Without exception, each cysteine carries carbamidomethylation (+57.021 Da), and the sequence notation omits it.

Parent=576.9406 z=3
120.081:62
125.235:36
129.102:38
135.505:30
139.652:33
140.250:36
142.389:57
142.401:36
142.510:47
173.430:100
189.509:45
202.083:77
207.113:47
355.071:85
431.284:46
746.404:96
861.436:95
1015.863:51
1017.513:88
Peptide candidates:
#1 SNSFFEGVDWEHIR(+6) (confidence 0.90)
Bond coverage: 4 of 13
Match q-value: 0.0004
Protein match: Serine/threonine-protein kinase 38 (STK38, Q15208)
Residues: 378-391
Measured neutral mass: 1727.800 Da
Order not shown by the fragments: S1-N2, S3-V8, W10-E11, H12-R14
Annotation: 431.284 (y3), 746.404 (y5), 861.436 (y6), 202.083 (b2), 120.081 (F immonium)

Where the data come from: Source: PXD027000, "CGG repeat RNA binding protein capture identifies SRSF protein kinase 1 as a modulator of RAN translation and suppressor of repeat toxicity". Sampled organism(s): Homo sapiens. Sample details: strain: HEK293T; material: cells; extract: FLAG pull-down of PP7-tagged RNA. Cleaved with trypsin. Fragment spectra were generated by HCD and measured on Orbitrap Fusion.